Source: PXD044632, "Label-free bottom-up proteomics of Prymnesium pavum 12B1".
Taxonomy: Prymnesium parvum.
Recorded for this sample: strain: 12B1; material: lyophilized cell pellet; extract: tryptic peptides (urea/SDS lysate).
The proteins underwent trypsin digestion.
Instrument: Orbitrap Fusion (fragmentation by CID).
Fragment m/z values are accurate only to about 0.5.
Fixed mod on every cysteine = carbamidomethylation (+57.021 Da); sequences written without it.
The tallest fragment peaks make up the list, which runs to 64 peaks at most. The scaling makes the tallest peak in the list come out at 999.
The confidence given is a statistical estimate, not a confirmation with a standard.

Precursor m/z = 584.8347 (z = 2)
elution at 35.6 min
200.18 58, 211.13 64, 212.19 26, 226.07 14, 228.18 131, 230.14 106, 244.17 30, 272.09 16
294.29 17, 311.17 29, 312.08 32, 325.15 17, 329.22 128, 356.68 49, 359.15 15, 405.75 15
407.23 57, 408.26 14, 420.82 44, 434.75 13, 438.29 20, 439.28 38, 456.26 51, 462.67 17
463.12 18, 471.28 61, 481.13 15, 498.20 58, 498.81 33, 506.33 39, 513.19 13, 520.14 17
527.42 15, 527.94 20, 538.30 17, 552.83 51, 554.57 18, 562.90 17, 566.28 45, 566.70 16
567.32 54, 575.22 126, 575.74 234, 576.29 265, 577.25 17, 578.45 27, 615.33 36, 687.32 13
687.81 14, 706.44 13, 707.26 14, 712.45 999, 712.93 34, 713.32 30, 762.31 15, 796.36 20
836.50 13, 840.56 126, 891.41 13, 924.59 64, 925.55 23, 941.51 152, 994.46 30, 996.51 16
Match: NLTKPPTIER
Chance of being right: 0.99
Competing matches: nothing close
PTMs: none; Elemental formula: C51H89N15O16; Precursor error: -5.4 ppm; Matched intensity: 61%; Taxon: Prymnesium parvum; Order taken from the database: P6-E9
Fragment ions: 200.18 a2, 211.13 b2-NH3, 228.18 b2, 311.17 b3-H2O, 312.08 b3-NH3, 329.22 b3, 356.68 y6++, 420.82 y7++, 439.28 b4-H2O, 471.28 y8++, 527.94 y9++, 575.74 parent-H2O++, 615.33 y5, 712.45 y6, 840.56 y7, 924.59 y8-NH3, 925.55 y8-NH3 isotope, 941.51 y8, 994.46 b9